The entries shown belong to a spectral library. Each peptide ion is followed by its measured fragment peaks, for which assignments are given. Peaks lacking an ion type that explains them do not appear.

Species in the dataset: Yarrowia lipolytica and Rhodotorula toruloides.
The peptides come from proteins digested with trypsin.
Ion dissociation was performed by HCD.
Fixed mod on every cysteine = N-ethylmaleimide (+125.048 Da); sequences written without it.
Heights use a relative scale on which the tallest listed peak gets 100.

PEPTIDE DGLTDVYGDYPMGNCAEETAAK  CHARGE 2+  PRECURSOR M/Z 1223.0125
BEGIN PEAKS
286.140[10] <b3>
289.184[5] <y3>
369.179[5] <b4-H2O>
387.183[5] <b4>
484.204[12] <b5-H2O>
502.214[15] <b5>
573.288[8] <a6>
583.272[11] <b6-H2O>
601.282[20] <b6>
648.320[6] <y6>
755.329[7] <y13++>
764.352[9] <b7>
936.392[5] <b9>
947.430[7] <y8>
1099.460[8] <b10>
1118.471[18] <y10>
1346.567[100] <y12>
1509.639[26] <y13>
1624.659[9] <y14>
1681.675[38] <y15>
1844.740[30] <y16>
END PEAKS
How sure: 90%
Not ruled out: DGLTDVYGDYPMGNCAEATAEK, 5%

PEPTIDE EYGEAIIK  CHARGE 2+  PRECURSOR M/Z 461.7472
BEGIN PEAKS
129.101[17] <y1-H2O>
130.086[17] <y1-NH3>
136.075[35] <immonium Y>
147.112[36] <y1>
159.076[6] <int GE-CO>
187.070[28] <int GE>
199.179[18] <int II-CO>
227.175[17] <int II>
242.186[5] <y2-H2O>
258.108[28] <int GEA>
260.196[38] <y2>
265.118[26] <a2>
275.102[19] <b2-H2O>
371.192[13] <int GEAI>
373.280[7] <y3>
397.226[5] <y7++>
444.318[34] <y4>
532.205[16] <b5-H2O>
573.362[8] <y5>
612.370[13] <y6-H2O>
630.382[100] <y6>
793.449[5] <y7>
END PEAKS
How sure: 99%